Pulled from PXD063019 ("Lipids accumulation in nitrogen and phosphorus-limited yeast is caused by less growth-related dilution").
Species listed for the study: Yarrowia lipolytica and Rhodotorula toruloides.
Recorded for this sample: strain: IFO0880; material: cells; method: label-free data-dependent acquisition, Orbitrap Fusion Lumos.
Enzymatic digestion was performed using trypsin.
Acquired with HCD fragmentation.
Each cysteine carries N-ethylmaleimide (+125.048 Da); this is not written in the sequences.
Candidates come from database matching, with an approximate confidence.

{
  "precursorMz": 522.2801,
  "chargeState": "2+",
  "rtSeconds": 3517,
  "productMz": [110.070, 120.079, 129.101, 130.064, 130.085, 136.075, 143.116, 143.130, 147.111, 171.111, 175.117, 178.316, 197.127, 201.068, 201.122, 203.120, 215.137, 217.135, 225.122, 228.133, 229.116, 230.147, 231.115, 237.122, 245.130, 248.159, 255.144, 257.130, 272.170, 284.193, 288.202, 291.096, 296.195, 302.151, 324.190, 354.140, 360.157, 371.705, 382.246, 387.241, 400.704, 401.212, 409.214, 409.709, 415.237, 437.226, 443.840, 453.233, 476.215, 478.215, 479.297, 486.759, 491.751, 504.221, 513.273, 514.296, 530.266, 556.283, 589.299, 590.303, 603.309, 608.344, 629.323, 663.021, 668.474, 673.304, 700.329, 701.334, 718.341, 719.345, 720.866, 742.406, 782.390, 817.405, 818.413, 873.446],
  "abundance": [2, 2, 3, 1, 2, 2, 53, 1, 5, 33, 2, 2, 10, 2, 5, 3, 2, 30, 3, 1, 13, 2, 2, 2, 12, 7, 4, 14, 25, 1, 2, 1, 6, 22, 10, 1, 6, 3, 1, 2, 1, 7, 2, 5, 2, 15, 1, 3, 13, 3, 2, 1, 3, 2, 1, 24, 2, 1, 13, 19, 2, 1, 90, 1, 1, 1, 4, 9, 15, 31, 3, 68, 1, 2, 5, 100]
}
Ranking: {"AVMIDLEPR": "confident"}
Modified residues: none; Calculated mass: 1042.5481 Da; Backbone bonds with an ion: 8 of 8; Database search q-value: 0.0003; Stretches of unproven order: none
Ions assigned: 873.446 = y(7); 629.323 = y(5); 742.406 = y(6); 143.116 = a(2); 171.111 = b(2); 217.135 = internal-MI-CO; 272.170 = y(2); 514.296 = y(4); 302.151 = b(3); 437.226 = y(7)++; 229.116 = internal-ID; 245.130 = internal-MI; 401.212 = y(3); 360.157 = internal-MID; 201.122 = internal-ID-CO; 255.144 = y(2)-NH3; 203.120 = internal-VM-CO; 371.705 = y(6)++; 175.117 = y(1); 387.241 = a(4); 415.237 = b(4); 530.266 = b(5); 231.115 = internal-VM; 486.759 = y(8)++; 513.273 = p-H2O++